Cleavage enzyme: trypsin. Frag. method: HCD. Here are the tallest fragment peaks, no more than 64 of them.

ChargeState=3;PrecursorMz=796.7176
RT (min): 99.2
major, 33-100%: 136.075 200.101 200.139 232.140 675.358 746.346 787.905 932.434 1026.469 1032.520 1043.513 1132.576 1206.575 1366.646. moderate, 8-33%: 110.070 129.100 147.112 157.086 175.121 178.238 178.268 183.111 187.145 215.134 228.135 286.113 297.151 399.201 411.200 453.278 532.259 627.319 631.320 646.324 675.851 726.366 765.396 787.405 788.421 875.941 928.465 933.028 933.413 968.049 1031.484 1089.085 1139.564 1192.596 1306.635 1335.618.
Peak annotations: 147.11 y1, 187.15 y3++, 928.47 y7, 1043.51 y8, 1206.58 y9, 1335.62 y10, 200.10 b2, 399.20 b4, 627.32 b6, 726.37 b7, 1026.47 y8-NH3, 136.08 immonium Y
Sequences that fit:
#1 AQAQVEVAQQEYDYYNDLLK 0.99
PTMs: none
Molecular formula: C106H158N26O37
Mass error: +1.2 ppm
Measured neutral mass: 2387.131 Da
Residues whose order the peaks leave open: A1-Q2, A3-Q4, V5-E6, A8-Q10, Y14-D17